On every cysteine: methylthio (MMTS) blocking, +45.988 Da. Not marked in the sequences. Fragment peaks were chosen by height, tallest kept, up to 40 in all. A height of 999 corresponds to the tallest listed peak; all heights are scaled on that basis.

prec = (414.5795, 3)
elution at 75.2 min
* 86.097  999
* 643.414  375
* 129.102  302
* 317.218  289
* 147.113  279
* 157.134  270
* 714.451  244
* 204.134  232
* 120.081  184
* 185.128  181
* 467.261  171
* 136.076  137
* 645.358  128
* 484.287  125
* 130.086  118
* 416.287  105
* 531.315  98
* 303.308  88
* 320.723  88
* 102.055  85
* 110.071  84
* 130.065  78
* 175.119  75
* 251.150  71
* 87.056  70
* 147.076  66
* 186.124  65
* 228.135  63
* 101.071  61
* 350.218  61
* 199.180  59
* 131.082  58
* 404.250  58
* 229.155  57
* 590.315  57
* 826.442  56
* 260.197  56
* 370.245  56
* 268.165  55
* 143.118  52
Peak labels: 147.113 y1 | 204.134 y2 | 317.218 y3 | 416.287 y4 | 531.315 y5 | 645.358 y6 | 370.245 b3 | 484.287 b4 | 826.442 b7 | 129.102 y1-H2O | 130.086 y1-NH3 | 186.124 y2-H2O | 467.261 b4-NH3 | 228.135 int NL | 86.097 immonium L/I | 87.056 immonium N | 101.071 immonium Q
First choice: KLQNLNDVLGK - confident, 99%
Chemical formula: C54H96N16O17; Calculated mass: 1240.7139 Da; Matched intensity: 56%; Bond coverage: 8 of 10; Protein: ATPase family AAA domain-containing protein 5 (Atad5, Q4QY64); Protein's organism: Mus musculus; Order taken from the database: K1-Q3

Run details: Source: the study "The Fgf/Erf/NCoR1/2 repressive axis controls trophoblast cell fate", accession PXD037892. The sample was prepared from Mus musculus. Sample details: strain: TSGFP trophoblast stem cell line; material: trophoblast stem cells; genotype: Tbl1x-3xFlag overexpression; treatment: PD0325901; dose: 3 µM; extract: anti-FLAG co-immunoprecipitation of nuclear extract, on-bead digest; method: Q Exactive HF. Protease: trypsin. Precursors were fragmented using HCD.